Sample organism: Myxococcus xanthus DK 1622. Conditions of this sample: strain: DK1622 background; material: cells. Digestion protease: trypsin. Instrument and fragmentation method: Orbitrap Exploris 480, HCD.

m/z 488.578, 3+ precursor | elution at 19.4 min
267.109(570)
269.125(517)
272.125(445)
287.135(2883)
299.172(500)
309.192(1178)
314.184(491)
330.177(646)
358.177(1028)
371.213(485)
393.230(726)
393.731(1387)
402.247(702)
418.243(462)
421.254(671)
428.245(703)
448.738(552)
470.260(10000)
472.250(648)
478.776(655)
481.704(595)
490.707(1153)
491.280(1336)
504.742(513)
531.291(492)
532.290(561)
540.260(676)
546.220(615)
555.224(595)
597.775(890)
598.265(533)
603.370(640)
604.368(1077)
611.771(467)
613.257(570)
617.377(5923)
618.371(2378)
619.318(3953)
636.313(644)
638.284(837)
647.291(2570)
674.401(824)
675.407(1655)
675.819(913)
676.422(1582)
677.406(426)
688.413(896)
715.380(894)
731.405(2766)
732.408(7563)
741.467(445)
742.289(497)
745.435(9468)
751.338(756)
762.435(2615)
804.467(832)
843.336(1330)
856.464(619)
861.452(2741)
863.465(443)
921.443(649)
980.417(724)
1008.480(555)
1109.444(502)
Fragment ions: y3+ 418.243, y5+ 636.313, y6+ 751.338, y8+ 921.443, y9+ 1008.480, y9++ 504.742, y10++ 540.260, y11++ 597.775, y13++ 675.819
Possible peptides: {"LGVDASGLDSMDRK": 0.90}
Elemental formula: C59H102N18O23S
Share of listed intensity explained: 7%
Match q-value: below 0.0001
Protein's organism: Myxococcus xanthus
Residues whose order the peaks leave open: G2-V3, G7-L8, S10-M11, D12-K14
Likely co-fragmented peptide: TQGAPVVFR (2+), giving b3+ 287.135, y3+ 421.254, y5+ 617.377, y6+ 688.413, y7+ 745.435